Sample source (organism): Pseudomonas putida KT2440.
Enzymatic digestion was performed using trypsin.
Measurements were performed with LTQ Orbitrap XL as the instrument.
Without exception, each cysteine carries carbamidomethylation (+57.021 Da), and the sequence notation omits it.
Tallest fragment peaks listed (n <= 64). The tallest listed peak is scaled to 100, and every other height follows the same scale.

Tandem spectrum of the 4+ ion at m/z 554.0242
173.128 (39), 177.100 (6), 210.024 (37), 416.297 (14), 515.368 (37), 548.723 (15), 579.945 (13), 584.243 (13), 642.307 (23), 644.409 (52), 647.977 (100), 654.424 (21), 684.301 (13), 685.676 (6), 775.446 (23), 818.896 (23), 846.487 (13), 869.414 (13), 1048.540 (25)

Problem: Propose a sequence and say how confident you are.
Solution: ASIGFTHQDHASDAMEVIRK
Confidence in the match: high
Alternative assignments: none

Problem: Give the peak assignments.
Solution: 416.297: y3+; 515.368: y4+; 579.945: y15+++; 644.409: y5+; 647.977: y17+++; 684.301: b13++; 685.676: y18+++; 775.446: y6+; 818.896: y14++; 846.487: y7+; 869.414: y15++; 1048.540: y9+

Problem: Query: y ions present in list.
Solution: y3, y4, y5, y6, y7, y9, y14, y15, y17 and y18.

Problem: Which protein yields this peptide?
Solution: ATP-dependent serine protease (clpA, Q88FS5), residues 619 to 638.

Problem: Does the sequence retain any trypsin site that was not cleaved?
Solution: Yes, 1: after R19.

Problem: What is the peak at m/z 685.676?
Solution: Ion: y18+++. m/z: 685.676. Corresponds to the last 18 residues (IGFTHQDHASDAMEVIRK), charge 3+.